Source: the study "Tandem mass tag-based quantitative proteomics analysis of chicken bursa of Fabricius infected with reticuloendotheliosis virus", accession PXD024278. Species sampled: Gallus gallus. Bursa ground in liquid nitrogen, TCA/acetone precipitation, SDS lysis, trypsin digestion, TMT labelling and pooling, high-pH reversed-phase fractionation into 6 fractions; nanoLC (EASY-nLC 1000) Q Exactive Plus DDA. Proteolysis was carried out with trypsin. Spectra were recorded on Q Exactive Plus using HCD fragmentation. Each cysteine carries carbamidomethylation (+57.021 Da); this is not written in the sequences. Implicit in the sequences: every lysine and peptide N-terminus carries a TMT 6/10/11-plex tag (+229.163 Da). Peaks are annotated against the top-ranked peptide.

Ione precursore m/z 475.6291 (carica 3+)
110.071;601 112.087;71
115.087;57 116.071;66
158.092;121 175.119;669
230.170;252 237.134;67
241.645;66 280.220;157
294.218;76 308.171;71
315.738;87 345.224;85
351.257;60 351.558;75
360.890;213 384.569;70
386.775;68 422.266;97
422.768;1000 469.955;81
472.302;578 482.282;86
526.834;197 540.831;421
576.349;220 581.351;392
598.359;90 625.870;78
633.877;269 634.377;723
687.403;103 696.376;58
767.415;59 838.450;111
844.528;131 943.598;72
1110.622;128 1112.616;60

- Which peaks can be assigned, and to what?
  110.071 is H immonium; 112.087 is R-NH3 immonium; 158.092 is y1-NH3; 175.119 is y1; 230.170 is intact tag; 237.134 is int. VH; 241.645 is y4++; 294.218 is b1++; 308.171 is int. VHA; 345.224 is y3; 422.768 is b4++; 469.955 is precursor-NH3+++; 472.302 is b5++; 482.282 is y4; 540.831 is b6++; 576.349 is b7++; 581.351 is y5; 696.376 is y6; 767.415 is y7; 838.450 is y8; 844.528 is b4; 943.598 is b5

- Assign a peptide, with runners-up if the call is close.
  - KAADVHAVR: 99%